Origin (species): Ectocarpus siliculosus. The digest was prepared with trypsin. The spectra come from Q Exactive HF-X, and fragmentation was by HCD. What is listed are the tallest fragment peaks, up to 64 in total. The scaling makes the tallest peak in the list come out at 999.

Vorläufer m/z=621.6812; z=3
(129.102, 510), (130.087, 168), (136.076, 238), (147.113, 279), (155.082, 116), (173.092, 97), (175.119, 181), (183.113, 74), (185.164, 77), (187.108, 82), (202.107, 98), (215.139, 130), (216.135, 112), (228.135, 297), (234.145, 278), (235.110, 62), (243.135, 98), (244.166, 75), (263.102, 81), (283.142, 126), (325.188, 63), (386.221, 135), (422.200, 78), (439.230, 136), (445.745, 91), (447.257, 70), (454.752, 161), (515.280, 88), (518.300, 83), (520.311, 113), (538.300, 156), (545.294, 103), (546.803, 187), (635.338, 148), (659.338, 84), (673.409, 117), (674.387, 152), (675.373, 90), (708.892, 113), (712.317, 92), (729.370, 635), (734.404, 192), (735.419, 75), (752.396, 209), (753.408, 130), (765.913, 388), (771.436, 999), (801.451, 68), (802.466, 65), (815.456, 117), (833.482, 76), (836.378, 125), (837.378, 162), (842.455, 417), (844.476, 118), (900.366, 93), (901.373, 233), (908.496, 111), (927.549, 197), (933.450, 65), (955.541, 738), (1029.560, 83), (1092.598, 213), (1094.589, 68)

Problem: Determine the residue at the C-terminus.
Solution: Lysine [K].

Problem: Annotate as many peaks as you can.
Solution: 129.102: y1-H2O, 130.087: y1-NH3, 147.113: y1, 155.082: internal PG, 187.108: internal VS, 216.135: y2-H2O, 228.135: internal GVA, 234.145: y2, 325.188: internal PGVA, 386.221: y8++, 439.230: internal PGVAN, 445.745: y9-H2O++, 447.257: y4, 454.752: y9++, 515.280: b4, 538.300: internal PGVANV, 546.803: b9++, 674.387: y7, 708.892: b13++, 729.370: b6, 765.913: b14++, 771.436: y8, 815.456: b15++, 842.455: b7, 908.496: y9, 927.549: a8, 955.541: b8, 1092.598: b9

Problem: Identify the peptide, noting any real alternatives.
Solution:
#1 RQMVVDIIHPGVANVSK - confident